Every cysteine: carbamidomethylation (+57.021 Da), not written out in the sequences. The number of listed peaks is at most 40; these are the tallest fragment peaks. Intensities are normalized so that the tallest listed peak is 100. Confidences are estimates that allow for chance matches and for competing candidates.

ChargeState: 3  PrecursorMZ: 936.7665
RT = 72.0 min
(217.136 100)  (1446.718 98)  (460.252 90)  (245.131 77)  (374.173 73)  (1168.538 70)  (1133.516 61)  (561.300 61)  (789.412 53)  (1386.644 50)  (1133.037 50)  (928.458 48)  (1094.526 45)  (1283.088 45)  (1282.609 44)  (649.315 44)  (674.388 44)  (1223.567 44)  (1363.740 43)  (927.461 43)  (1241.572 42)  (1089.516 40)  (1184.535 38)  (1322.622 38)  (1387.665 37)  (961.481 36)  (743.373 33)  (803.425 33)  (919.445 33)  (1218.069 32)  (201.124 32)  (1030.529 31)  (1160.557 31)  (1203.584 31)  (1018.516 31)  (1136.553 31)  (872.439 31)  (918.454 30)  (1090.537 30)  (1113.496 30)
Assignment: LMEVASELEEYKYESAM[Oxidation]DITPSTR
Est. probability: 99%
Modified residues: oxidation on M17 | Formula: C120H190N28O45S2 | Precursor mass error: -3.7 ppm | Explained intensity: 52% | Cleavages seen: 12 of 23 | Organism: Nasonia vitripennis | Neutral mass: 2807.278 Da
Fragment matches: a2+ (217.14); b2+ (245.13); b3+ (374.17); y4+ (460.25); y5+ (561.30); y6+ (674.39); y7+ (789.41); y8-H2O+ (918.45); y18++ (1089.52); y10+ (1094.53); b10-H2O+ (1113.50); y19++ (1133.04); y20++ (1168.54); y21++ (1218.07); y11+ (1223.57); y22++ (1282.61); y12-CH4SO+ (1322.62); y12+ (1386.64)

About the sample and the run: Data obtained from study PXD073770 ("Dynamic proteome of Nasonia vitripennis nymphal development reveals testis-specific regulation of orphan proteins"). The specimen is from Nasonia vitripennis. Digestion of the proteins employed trypsin. Spectrometer: Q Exactive HF.